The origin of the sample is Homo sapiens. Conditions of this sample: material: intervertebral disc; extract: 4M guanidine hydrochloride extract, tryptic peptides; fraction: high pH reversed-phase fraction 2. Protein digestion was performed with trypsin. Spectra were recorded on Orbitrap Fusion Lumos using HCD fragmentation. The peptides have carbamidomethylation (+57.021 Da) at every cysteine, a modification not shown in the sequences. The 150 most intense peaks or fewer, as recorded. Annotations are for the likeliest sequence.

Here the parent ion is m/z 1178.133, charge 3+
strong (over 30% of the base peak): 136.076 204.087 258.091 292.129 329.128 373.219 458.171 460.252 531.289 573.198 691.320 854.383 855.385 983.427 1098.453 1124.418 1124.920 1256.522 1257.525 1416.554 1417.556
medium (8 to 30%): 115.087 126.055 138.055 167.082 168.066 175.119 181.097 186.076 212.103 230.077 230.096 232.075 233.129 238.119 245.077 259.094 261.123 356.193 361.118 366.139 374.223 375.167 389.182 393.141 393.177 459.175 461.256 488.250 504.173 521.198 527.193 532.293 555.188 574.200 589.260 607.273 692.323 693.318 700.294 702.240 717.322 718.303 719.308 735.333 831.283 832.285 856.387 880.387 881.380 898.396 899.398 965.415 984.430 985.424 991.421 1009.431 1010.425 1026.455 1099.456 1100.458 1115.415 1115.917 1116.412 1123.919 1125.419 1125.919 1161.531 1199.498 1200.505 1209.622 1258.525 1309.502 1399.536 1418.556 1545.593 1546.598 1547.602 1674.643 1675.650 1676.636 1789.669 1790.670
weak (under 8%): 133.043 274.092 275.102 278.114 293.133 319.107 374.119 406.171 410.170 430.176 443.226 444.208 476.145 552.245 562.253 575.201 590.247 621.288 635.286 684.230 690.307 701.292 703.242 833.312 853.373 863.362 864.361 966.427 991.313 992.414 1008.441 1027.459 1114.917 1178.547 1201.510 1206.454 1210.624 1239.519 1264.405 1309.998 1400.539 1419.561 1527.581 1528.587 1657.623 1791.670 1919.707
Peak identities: 175.119 is y1, 373.219 is y3, 460.252 is y4, 531.289 is y5, 691.320 is y6, 854.383 is y7, 983.427 is y8, 1098.453 is y9, 1199.498 is y10, 1256.522 is y11, 1416.554 is y12, 1545.593 is y13, 1674.643 is y14, 1789.669 is y15, 1123.919 is y19^2, 1399.536 is y23^2, 292.129 is b2, 393.177 is b3, 621.288 is b5, 735.333 is b6, 898.396 is b7, 1026.455 is b8, 356.193 is y3-17, 443.226 is y4-17, 965.415 is y8-18, 1527.581 is y13-18, 1657.623 is y14-17, 1114.917 is y19-18^2, 1115.415 is y19-17^2, 1309.502 is y22-17^2, 275.102 is b2-17, 375.167 is b3-18, 488.250 is b4-18, 717.322 is b6-18, 718.303 is b6-17, 880.387 is b7-18, 1008.441 is b8-18, 1009.431 is b8-17, 230.077 is internal DN, 230.096 is internal PC-28, 232.075 is internal CA, 233.129 is internal PY-28, 245.077 is internal ED, 258.091 is internal PC, 259.094 is internal EE, 261.123 is internal PY, 278.114 is internal NY, 319.107 is internal CGT, 329.128 is internal PCA, 361.118 is internal CAE, 374.119 is internal EDE, 389.182 is internal YQP, 393.141 is internal DNY, 406.171 is internal NYQ, 444.208 is internal TIDN, 458.171 is internal PCAE, 476.145 is internal CAED, 521.198 is internal DNYQ, 552.245 is internal YQPY, 573.198 is internal PCAED, 702.240 is internal PCAEDE, 133.043 is immonium C(cam), 136.076 is immonium Y, 293.133 is b2 iso1, 374.223 is y3 iso1, 459.175 is internal PCAE iso1, 461.256 is y4 iso1, 532.293 is y5 iso1, 574.200 is internal PCAED iso1, 575.201 is internal PCAED iso2, 692.323 is y6 iso1, 703.242 is internal PCAEDE iso1, 719.308 is b6-17 iso1, 855.385 is y7 iso1, 856.387 is y7 iso2, 899.398 is b7 iso1, 966.427 is y8-18 iso1, 984.430 is y8 iso1, 985.424 is y8 iso2, 1027.459 is b8 iso1, 1099.456 is y9 iso1, 1100.458 is y9 iso2, 1115.917 is y19-17^2 iso1, 1116.412 is y19-17^2 iso2, 1124.418 is y19^2 iso1, 1124.920 is y19^2 iso2, 1125.419 is y19^2 iso3, 1200.505 is y10 iso1, 1201.510 is y10 iso2, 1257.525 is y11 iso1, 1258.525 is y11 iso2, 1309.998 is y22-17^2 iso1, 1417.556 is y12 iso1, 1418.556 is y12 iso2, 1419.561 is y12 iso3, 1528.587 is y13-18 iso1, 1546.598 is y13 iso1, 1547.602 is y13 iso2, 1675.650 is y14 iso1, 1790.670 is y15 iso1, 1791.670 is y15 iso2
Suggested sequence: YQTIDNYQPYPCAEDEECGTDEYCASPTR
Chance of being right: 99%
Formula: C147H210N38O58S3 | Matched intensity: 81% | Cleavages seen: 21 of 28 | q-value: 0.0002 | Source protein: Dickkopf-related protein 1 (DKK1, O94907) | Residues: 74-102 | Protein's organism: Homo sapiens | Measured neutral mass: 3531.377 Da | Residues the ladder does not order: Y1-Q2, I4-D5, P9-Y10, P11-E14, P27-T28